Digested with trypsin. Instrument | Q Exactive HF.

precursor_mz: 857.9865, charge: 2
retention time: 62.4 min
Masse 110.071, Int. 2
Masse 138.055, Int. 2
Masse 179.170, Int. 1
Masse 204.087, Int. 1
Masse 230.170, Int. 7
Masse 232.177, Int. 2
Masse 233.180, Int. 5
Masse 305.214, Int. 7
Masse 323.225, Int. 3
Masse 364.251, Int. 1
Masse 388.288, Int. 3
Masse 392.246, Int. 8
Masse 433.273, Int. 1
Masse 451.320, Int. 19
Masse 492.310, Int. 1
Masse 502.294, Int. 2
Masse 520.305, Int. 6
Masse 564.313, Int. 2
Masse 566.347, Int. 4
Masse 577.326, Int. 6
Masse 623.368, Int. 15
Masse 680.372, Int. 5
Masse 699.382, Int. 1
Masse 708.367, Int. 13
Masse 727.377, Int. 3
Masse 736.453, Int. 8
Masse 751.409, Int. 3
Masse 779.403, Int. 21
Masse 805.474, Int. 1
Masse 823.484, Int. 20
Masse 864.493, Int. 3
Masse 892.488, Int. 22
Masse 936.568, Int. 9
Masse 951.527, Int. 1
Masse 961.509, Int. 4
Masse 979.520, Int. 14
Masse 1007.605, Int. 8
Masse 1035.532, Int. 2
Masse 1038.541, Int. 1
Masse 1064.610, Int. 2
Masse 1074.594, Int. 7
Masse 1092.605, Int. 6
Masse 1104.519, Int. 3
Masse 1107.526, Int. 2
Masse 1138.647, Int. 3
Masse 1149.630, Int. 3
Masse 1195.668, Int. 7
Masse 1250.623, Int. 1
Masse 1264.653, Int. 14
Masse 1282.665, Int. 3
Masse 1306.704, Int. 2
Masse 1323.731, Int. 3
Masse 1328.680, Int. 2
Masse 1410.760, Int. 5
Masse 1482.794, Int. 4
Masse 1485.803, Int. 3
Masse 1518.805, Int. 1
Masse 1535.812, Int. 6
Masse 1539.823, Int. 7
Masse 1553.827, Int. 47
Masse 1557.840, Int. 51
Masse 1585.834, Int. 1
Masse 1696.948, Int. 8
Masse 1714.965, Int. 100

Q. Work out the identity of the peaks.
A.
mz,ion
1714.965,parent
892.488,b6
779.403,b5
823.484,y5
451.320,y1
623.368,y3
1264.653,b10
979.520,b7
708.367,b4
936.568,y6
1007.605,y7
736.453,y4
392.246,b1
1195.668,y9
305.214,intact tag
1074.594,b8-18
520.305,b2
1092.605,b8
577.326,b3
680.372,a4
961.509,b7-18
566.347,y2
1149.630,b9
1323.731,y10
1138.647,y8
751.409,a5
864.493,a6
1064.610,a8
1306.704,y10-17
502.294,b2-18
364.251,a1
492.310,a2
951.527,a7
805.474,y5-18

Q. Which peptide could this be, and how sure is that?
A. (tmtpro)-SQGMALSLGDK(tmtpro)
Match confidence: 99%

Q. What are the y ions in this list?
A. y1, y2, y3, y4, y5, y6, y7, y8, y9 and y10.

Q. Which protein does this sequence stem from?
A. Coatomer subunit beta (Copb1, P23514), residues 933 to 943.